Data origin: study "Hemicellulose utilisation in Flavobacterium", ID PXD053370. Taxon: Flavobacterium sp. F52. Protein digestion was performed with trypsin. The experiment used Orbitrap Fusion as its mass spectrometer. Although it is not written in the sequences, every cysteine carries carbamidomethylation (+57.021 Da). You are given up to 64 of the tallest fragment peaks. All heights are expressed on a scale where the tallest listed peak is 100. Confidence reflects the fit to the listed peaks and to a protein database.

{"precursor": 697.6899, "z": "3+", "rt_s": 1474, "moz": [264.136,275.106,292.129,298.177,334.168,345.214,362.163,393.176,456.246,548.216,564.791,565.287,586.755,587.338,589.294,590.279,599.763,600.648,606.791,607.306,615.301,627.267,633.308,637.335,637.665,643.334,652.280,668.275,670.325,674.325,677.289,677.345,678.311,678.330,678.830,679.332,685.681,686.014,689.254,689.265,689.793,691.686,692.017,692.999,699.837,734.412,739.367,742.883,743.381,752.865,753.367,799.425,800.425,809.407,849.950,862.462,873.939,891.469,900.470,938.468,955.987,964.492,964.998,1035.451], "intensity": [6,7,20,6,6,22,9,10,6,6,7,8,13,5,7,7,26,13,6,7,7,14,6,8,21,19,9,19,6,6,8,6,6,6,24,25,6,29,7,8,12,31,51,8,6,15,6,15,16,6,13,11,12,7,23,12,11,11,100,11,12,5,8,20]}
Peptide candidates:
#1 YQTTLKPMHEQFIEPTK (0.99)
Modified residues: none
Molecular formula: C95H147N23O28S
Error: -1.3 ppm
Explained intensity: 64%
Observed mass: 2090.048 Da
Order not fixed by the main ion series: P7-M8, H9-E10, P15-K17
Peak annotations: y3 = 345.214, y5 = 587.338, y6 = 734.412, y7 = 862.462, y9²⁺ = 564.791, y11²⁺ = 678.830, y12²⁺ = 742.883, y13²⁺ = 799.425, y14²⁺ = 849.950, y15²⁺ = 900.470, y15³⁺ = 600.648, y16²⁺ = 964.492, y16³⁺ = 643.334, b2 = 292.129, b3 = 393.176, b5 = 607.306, b10²⁺ = 615.301, b11²⁺ = 679.332, b12²⁺ = 752.865, b13²⁺ = 809.407, b14²⁺ = 873.939, y4-H2O = 456.246, y15-H2O²⁺ = 891.469, y16-NH3²⁺ = 955.987, b2-NH3 = 275.106, b5-H2O = 589.294, b5-NH3 = 590.279, b10-NH3²⁺ = 606.791, b11-H2O²⁺ = 670.325, a2 = 264.136, precursor-H2O³⁺ = 691.686, precursor-NH3³⁺ = 692.017, y9²⁺ 13C = 565.287, y12²⁺ 13C = 743.381, y16²⁺ 13C = 964.998